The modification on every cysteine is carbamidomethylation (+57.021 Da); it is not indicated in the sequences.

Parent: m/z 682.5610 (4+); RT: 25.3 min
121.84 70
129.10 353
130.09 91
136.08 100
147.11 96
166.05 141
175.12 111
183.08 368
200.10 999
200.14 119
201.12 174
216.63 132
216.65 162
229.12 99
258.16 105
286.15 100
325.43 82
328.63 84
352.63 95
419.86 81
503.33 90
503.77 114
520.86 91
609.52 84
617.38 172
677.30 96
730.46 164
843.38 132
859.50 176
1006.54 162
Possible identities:
1. AQVEGEKDMCGGCDALM[Oxidation]ELNSLKR	85%
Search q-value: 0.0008 | Protein: Polar tube protein 2 (H312_03393, A0A059EWU7) | Organism: Anncaliia algerae | Residues whose order the peaks leave open: A1-Q2, V3-L16, S21-K23
Explained peaks: 175.12 y1; 183.08 b2-NH3; 200.10 b2; 200.14 y3-NH3^2+; 201.12 internal SL; 229.12 internal VE; 503.33 y4; 503.77 y8^2+; 617.38 y5; 730.46 y6; 843.38 y22^3+; 859.50 y7; 1006.54 y8

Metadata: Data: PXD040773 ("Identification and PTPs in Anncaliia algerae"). organism=Anncaliia algerae. Spores germinated 2 h at 20 °C; polar tubes sonicated and purified by centrifugation; proteins extracted (total SDS/DTT, SDS, or sequential SDS then DTT), trypsin digested; nano-LC C18, Q Exactive HF-X, data-dependent acquisition, Mascot search. Recorded for this sample: material: purified polar tubes from germinated spores; extract: total extract: 2.5% SDS with 100 mM DTT. The peptides come from proteins digested with trypsin. Dissociation method: HCD.